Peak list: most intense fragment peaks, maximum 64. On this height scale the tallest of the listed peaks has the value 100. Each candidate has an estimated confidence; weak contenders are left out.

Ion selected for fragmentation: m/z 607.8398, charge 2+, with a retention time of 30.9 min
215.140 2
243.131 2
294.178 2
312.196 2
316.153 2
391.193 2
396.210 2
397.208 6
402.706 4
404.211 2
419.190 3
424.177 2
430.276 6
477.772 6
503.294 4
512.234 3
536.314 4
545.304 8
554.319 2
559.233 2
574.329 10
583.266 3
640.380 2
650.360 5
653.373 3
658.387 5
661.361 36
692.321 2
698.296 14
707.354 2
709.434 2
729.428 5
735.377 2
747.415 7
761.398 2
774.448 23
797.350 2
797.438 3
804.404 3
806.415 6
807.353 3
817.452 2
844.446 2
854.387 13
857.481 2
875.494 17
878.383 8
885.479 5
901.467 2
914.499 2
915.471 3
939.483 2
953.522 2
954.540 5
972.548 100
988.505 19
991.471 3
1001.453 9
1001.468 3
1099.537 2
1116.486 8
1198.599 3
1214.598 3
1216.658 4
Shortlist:
1. LEPTISANTLR - very high, 99%
PTMs: none; Error: -1.3 ppm; Backbone bonds with an ion: 6 of 10; From protein: Superoxide dismutase (CCNA_03672, A0A0H3CDZ7); Location: 15-25; Precursor neutral mass: 1213.665 Da; Peptide ends: one end was not made by the enzyme; Order not fixed by the main ion series: L1-E2, N8-R11
What each peak is: y4 503.294 | y5 574.329 | y6 661.361 | y7 774.448 | y8 875.494 | y9 972.548 | b2 243.131 | b5 554.319 | y8-H2O 857.481 | y9-H2O 954.540 | y9-H2O(2+) 477.772 | a2 215.140

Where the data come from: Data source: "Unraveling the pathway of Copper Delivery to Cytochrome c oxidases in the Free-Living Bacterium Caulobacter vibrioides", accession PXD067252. Taxonomy: Caulobacter vibrioides NA1000. The sample: strain: NA1000; material: whole cells. Cleaved with trypsin. The mass spectrometer was timsTOF Pro.